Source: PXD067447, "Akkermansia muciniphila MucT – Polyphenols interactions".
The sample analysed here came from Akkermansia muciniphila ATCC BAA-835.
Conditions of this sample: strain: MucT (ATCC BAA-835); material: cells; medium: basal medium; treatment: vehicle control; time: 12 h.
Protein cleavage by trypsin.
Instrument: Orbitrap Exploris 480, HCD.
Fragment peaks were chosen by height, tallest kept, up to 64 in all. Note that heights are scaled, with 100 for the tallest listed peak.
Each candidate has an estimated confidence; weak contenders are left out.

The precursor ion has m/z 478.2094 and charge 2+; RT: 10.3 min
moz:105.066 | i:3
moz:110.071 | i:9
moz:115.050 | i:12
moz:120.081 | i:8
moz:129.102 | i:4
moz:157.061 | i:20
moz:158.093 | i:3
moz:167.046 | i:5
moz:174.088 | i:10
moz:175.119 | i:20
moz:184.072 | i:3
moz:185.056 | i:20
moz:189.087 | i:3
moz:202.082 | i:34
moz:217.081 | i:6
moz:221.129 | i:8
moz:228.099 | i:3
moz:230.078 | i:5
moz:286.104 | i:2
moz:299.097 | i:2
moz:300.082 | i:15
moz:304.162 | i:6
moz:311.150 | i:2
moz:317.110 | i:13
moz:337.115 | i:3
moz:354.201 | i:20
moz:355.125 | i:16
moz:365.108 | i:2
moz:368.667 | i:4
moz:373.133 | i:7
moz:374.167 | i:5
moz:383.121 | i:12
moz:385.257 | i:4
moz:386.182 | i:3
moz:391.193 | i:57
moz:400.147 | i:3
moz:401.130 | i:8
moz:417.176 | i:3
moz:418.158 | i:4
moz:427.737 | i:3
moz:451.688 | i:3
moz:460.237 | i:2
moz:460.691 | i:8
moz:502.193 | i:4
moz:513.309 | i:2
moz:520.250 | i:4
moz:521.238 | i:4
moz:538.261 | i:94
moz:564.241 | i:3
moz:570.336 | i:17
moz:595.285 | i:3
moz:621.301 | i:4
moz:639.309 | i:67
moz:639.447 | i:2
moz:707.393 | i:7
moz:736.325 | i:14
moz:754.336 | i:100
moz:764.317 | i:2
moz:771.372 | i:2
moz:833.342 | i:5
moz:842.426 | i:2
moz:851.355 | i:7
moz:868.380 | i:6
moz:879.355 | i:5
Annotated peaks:
120.081: immonium F
158.093: y1-NH3
174.088: a2
175.119: y1
184.072: b2-H2O
185.056: b2-NH3
189.087: internal DT-CO
202.082: b2
217.081: internal DT
230.078: internal ND
299.097: b3-H2O
300.082: b3-NH3
304.162: y2
311.150: y5-H2O²⁺
317.110: b3
368.667: y6-H2O²⁺
374.167: y3-NH3
391.193: y3
400.147: b4-H2O
401.130: b4-NH3
418.158: b4
520.250: y4-H2O
521.238: y4-NH3
538.261: y4
621.301: y5-H2O
639.309: y5
736.325: y6-H2O
754.336: y6
851.355: y7-NH3
868.380: y7
Peptide candidates:
1. SNDTFSER, 0.99
Modifications: none
Molecular formula: C38H58N12O17
Source protein: Citrate synthase (Amuc_1572, B2ULK6)
Location: 2-9
Precursor neutral mass: 954.404 Da